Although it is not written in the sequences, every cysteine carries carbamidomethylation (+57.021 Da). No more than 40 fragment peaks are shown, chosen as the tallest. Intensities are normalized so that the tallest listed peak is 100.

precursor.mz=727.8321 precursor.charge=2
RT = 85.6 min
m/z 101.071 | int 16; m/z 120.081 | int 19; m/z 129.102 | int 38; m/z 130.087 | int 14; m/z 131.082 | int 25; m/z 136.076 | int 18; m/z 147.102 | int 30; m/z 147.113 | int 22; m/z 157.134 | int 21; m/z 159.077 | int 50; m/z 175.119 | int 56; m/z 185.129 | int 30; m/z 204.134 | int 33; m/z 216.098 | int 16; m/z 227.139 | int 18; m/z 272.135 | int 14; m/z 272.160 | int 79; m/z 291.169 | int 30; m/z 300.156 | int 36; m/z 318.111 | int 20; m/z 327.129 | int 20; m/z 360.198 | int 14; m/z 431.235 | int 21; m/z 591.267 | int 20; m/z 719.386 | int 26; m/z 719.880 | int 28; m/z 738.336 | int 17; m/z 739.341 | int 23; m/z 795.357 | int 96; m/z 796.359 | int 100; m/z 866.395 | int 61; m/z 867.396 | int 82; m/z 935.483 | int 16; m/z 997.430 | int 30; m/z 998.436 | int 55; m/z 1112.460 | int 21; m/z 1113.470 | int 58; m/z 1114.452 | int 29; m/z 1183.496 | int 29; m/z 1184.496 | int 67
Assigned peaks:
F immonium 120.081
a2+ 131.082
b2+ 159.077
y1+ 175.119
y2-NH3+ 272.135
b3+ 272.160
IAD internal 300.156
ADM internal 318.111
y3+ 360.198
y4+ 431.235
y5+ 591.267
y6+ 738.336
y7+ 795.357
y8+ 866.395
y9+ 997.430
y10+ 1112.460
y11+ 1183.496
Suggested sequence: SAIADMAGFCAANR
Est. probability: 99%
Runners-up: none
Modified residues: only the fixed ones
Formula: C59H95N19O20S2
Monoisotopic mass: 1453.6442 Da
Precursor mass error: +3.7 ppm
Matched intensity: 43%
Bond coverage: 11 of 13
From protein: Uncharacterized protein (CHLRE_03g212305v5, A0A2K3DZW8)
Protein positions: 756-769
Organism: Chlamydomonas reinhardtii

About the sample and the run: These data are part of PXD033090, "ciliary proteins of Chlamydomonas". This one is from Chlamydomonas reinhardtii. Conditions of this sample: strain: 21gr (CC-1690, mt+); genotype: wild type; material: cilia. Protein cleavage by trypsin. MS/MS on Q Exactive HF, fragmentation by HCD.